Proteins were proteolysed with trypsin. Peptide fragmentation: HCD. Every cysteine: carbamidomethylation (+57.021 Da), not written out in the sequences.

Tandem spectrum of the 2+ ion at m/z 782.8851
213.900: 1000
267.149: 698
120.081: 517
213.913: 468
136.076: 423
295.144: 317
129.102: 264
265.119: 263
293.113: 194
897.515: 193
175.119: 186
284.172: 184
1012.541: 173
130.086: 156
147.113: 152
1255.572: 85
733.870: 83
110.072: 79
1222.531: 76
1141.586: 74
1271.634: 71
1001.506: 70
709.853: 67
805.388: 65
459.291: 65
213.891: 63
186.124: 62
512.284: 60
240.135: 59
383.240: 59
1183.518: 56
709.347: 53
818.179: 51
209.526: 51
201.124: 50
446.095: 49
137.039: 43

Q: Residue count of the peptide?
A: Residues: 13.

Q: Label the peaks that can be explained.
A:
147.113  y(1) +K
284.172  y(2) +H
383.240  y(3) +V
512.284  y(4) +E
897.515  y(8)
1012.541  y(9) +D
1141.586  y(10) +E
709.347  y(12)^2+ +FE
295.144  b(2) +FF
129.102  y(1)-H2O
130.086  y(1)-NH3
267.149  a(2)
201.124  internal-SL
110.072  imm. H
120.081  imm. F
709.853  y(12)^2+ iso1

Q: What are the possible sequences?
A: FFEEDGSLKEVHK
Reliability: 99%